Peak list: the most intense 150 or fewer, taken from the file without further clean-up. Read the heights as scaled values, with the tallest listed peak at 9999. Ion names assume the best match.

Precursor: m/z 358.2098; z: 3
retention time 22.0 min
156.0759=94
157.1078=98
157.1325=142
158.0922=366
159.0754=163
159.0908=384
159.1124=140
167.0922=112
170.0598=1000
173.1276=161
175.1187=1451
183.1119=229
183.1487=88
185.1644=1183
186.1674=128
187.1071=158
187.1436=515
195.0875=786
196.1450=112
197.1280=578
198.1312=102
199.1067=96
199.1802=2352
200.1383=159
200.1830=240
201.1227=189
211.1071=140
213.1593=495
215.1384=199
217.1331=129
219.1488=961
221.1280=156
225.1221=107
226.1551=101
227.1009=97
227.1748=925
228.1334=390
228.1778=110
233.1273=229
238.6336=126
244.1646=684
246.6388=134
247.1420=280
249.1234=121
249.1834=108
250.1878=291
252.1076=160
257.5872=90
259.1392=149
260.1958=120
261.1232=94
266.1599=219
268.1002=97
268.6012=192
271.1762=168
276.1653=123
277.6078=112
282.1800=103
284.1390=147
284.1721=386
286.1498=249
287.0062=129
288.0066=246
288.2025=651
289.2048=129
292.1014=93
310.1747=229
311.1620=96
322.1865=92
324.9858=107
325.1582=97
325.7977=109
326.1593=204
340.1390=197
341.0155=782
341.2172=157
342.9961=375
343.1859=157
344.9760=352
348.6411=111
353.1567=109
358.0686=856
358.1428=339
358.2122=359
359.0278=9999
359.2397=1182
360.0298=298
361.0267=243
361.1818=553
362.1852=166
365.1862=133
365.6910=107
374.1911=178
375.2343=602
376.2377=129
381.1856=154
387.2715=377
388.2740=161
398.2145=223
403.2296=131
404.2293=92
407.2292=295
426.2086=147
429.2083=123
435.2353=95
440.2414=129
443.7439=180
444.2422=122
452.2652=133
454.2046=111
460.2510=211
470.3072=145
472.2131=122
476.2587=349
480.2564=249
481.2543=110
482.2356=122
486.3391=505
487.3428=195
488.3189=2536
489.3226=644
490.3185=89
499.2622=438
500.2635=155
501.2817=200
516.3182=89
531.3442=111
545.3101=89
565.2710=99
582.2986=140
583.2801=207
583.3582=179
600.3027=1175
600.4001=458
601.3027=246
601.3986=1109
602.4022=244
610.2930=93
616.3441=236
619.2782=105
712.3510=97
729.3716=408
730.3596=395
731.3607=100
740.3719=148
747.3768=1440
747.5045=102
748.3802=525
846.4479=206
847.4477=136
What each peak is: 284.1721 = y2 | 398.2145 = y3 | 499.2622 = y4 | 600.3027 = y5 | 747.3768 = y6 | 374.1911 = y6++ | 846.4479 = y7 | 227.1748 = b2 | 266.1599 = y2-H2O | 381.1856 = y3-NH3 | 481.2543 = y4-H2O | 482.2356 = y4-NH3 | 582.2986 = y5-H2O | 583.2801 = y5-NH3 | 729.3716 = y6-H2O | 730.3596 = y6-NH3 | 365.1862 = y6-H2O++ | 199.1802 = a2 | 358.2122 = parent+++ | 353.1567 = internal TNH | 454.2046 = internal TTNH | 200.1830 = a2 iso1 | 228.1778 = b2 iso1 | 365.6910 = y6-H2O++ iso1 | 500.2635 = y4 iso1 | 601.3027 = y5 iso1 | 731.3607 = y6-NH3 iso1 | 748.3802 = y6 iso1 | 847.4477 = y7 iso1
ID: IIVFTTNHK (90%) or VIIFTTNHK (10%)
Different peptides fit this precursor.
Mods: none
Formula: C50H81N13O13
Calculated mass: 1071.6077 Da
Mass error: -0.1 ppm
Neutral mass: 1071.608 Da
Order taken from the database: H8-K9

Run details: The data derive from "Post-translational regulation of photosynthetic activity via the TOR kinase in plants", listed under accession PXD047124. The sample was taken from Nicotiana benthamiana. Agroinfiltrated leaves; biotin-labelled proteins enriched on streptavidin beads, or GFP-fusions immunoprecipitated with anti-GFP nanobody beads; on-bead or S-trap trypsin digestion; C18 nanoLC, Q Exactive Plus positive mode, top-10 DDA. Sample details: material: leaf; treatment: biotin labelling; time: 2 h; extract: streptavidin enrichment of biotinylated proteins. Digestion of the proteins employed trypsin. Peptide fragmentation: HCD.